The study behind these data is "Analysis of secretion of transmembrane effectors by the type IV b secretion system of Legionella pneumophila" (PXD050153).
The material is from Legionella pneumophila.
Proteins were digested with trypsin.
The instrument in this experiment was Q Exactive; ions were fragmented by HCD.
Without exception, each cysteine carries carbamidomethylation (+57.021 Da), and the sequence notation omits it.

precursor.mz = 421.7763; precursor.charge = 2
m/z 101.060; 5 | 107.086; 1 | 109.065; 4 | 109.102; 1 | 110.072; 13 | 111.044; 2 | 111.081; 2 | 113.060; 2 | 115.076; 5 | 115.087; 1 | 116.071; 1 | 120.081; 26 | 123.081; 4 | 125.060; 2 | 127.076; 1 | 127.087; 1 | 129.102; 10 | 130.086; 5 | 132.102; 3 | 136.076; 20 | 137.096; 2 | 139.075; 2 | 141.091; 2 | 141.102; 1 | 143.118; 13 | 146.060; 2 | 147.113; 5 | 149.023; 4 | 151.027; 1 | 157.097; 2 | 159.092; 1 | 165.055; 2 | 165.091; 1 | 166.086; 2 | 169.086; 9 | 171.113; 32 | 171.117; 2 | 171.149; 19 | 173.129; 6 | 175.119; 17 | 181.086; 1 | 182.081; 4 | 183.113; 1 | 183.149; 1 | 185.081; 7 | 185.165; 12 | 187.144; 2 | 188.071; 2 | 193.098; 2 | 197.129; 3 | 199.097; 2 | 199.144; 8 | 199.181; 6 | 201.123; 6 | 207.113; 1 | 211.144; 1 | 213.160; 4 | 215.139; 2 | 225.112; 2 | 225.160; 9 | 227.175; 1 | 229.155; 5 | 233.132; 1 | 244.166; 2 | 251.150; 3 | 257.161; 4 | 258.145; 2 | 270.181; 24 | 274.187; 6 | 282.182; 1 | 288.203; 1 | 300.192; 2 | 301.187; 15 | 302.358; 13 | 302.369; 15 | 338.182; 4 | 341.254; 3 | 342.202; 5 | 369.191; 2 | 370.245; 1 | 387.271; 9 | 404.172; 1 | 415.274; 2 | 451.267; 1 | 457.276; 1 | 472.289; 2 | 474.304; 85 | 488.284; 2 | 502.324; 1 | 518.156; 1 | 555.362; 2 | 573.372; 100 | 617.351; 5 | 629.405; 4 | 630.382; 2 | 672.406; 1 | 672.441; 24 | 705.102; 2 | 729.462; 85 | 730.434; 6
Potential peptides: {"LGVVSLVR": "very strong"}
Mods: none; Monoisotopic mass: 841.5385 Da; Error: -0.6 ppm; Cleavages seen: 7 of 7; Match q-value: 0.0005; Protein: Elongation factor 4 (lepA, Q5ZUD2); Position in protein: 216-223; Precursor neutral mass: 841.538 Da; Order not shown by the fragments: none
Peak identities:
int GV-CO: 129.10
a2: 143.12
int GV: 157.10
b2: 171.11
int VV-CO: 171.15
int SL-CO: 173.13
y1: 175.12
int SL-H2O: 183.11
int LV-CO: 185.17
int VV: 199.14
int SL: 201.12
int LV: 213.16
y2-NH3: 257.16
b3: 270.18
y2: 274.19
int VSL-H2O: 282.18
int VSL: 300.19
y3-NH3: 370.25
y3: 387.27
y4-NH3: 457.28
y4: 474.30
y5-H2O: 555.36
y5: 573.37
y6: 672.44
y7: 729.46